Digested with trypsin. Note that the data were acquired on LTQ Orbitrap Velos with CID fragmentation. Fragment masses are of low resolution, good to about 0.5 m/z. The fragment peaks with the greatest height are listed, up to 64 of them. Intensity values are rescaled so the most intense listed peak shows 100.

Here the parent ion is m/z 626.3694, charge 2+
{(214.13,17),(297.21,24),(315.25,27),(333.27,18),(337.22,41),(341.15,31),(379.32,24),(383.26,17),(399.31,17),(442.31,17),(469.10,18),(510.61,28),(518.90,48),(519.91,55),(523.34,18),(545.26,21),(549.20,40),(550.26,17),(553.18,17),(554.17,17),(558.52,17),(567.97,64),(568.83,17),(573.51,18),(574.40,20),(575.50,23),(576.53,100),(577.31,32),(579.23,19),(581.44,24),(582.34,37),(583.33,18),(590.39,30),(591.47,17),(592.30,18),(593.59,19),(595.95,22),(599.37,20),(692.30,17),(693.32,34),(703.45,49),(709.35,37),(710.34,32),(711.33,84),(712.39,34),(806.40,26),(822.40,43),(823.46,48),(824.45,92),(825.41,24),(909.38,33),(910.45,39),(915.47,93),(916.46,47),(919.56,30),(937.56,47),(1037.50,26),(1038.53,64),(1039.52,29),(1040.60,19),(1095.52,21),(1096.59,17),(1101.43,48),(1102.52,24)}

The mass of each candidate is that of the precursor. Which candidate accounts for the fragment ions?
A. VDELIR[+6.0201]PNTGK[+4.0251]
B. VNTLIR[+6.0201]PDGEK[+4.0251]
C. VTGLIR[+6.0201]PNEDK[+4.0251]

VNTLIR[+6.0201]PDGEK[+4.0251] (B). Match counts for b and y ions: 5 for A, 14 for B and 2 for C.

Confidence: very high
Matched peaks:
  337.22 y3
  549.20 y5
  711.33 y6
  824.45 y7
  937.56 y8
  1038.53 y9
  519.91 y9++
  214.13 b2
  315.25 b3
  703.45 b6
  915.47 b8
  1101.43 b10
  806.40 y7-H2O
  523.34 b5-H2O
  550.26 y5 13C
  712.39 y6 13C
  825.41 y7 13C
  916.46 b8 13C
  1039.52 y9 13C
  1102.52 b10 13C